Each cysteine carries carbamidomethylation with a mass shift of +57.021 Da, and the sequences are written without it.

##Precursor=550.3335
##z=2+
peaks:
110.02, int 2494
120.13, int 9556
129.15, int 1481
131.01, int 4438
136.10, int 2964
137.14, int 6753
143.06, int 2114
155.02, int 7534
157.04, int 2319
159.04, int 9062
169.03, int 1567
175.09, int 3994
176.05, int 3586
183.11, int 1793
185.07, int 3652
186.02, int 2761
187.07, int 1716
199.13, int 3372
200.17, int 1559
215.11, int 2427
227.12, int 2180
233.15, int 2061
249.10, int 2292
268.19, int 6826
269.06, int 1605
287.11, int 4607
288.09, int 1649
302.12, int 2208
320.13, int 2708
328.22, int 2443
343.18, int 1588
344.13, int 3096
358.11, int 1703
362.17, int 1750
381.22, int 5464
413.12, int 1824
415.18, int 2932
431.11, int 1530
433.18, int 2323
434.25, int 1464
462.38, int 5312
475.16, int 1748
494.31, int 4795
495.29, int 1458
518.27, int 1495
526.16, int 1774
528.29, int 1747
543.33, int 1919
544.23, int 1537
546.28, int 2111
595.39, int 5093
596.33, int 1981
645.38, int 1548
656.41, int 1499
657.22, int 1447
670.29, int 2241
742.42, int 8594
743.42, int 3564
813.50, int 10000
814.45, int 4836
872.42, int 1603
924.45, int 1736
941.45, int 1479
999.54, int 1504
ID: TGQAFTLLLK(+8.01)
Match confidence: 99%
Modifications: a heavy SILAC label on K10; Mass error: -0.4 ppm; Share of listed intensity explained: 49%; Protein match: ATP-dependent RNA helicase DDX51 (DDX51, Q8N8A6)
Fragment assignments: 120.13 -> imm. F, 131.01 -> a2, 137.14 -> y1-H2O, 155.02 -> y1, 159.04 -> b2, 268.19 -> y2, 287.11 -> b3, 358.11 -> b4, 381.22 -> y3, 494.31 -> y4, 495.29 -> y4 13C, 595.39 -> y5, 596.33 -> y5 13C, 742.42 -> y6, 743.42 -> y6 13C, 813.50 -> y7, 814.45 -> y7 13C, 941.45 -> y8

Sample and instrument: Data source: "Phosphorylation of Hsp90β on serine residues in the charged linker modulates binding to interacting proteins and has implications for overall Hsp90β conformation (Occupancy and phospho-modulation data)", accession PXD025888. Sample species: Homo sapiens. Instrument: Orbitrap Fusion. Fragments were measured at unit resolution, so match them within 0.5 m/z.